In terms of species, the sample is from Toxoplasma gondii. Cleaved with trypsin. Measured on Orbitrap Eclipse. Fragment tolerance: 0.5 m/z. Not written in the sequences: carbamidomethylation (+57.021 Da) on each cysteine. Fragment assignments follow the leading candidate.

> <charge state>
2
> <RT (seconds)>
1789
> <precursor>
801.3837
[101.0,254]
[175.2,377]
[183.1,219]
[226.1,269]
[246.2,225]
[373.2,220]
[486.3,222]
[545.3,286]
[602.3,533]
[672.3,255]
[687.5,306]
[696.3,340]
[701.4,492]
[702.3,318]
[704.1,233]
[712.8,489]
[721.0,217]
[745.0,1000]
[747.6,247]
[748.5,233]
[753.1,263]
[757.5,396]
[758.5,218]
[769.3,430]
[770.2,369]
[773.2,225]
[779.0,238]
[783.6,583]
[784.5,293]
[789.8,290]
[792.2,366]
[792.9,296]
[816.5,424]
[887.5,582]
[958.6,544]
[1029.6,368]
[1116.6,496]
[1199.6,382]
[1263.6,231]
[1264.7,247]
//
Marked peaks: 175.2 y1 +R | 545.3 y5 | 602.3 y6 +G | 701.4 y7 +V | 816.5 y8 +D | 887.5 y9 +A | 958.6 y10 +A | 1029.6 y11 +A | 1116.6 y12 +S | 1263.6 y13 +M[+15.9949] | 696.3 y14^2+ +Q | 745.0 y15^2+ +P | 486.3 b4 | 183.1 a2 | 792.2 precursor-H2O^2+
Peptide candidates:
1. LPQM[+15.9949]SAAADVGPDASR - very strong, 99%
Molecular formula: C65H108N20O25S
Calculated mass: 1600.7515 Da
Mass error: +0.8 ppm
Matched intensity: 46%
Cleavages seen: 12 of 15
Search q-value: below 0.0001
Source protein: Uncharacterized protein (TGME49_266435, S8G7E2)
Protein positions: 336-351
Species: Toxoplasma gondii
Residues whose order the peaks leave open: P12-S15